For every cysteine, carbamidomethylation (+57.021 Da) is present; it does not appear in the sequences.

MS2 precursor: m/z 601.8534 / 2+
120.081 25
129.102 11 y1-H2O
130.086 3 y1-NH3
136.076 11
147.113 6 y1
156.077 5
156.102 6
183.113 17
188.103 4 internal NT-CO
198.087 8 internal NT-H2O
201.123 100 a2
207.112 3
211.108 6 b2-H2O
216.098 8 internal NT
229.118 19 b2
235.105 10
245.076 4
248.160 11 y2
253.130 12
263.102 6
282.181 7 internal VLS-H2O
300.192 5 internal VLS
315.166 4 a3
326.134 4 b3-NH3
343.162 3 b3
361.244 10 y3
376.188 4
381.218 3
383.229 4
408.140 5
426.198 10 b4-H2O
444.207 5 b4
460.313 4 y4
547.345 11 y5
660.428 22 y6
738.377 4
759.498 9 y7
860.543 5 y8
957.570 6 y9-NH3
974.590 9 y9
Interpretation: DINTVLSVLTK
Certainty: 99%
Molecular formula: C53H95N13O18 | Theoretical neutral mass: 1201.6918 Da | Precursor mass error: +0.4 ppm | Measured neutral mass: 1201.692 Da | Order not shown by the fragments: D1-I2

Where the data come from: The study's record names Spodoptera frugiperda and Trichoplusia ni. Sample conditions: strain: Sf21; material: cells; extract: tryptic peptides, high pH reversed-phase prefractionated; method: MaxQuant Andromeda peak list, HCD FTMS. The digest was prepared with trypsin. Fragment peaks have been charge-reduced to 1+ wherever their charge could be determined.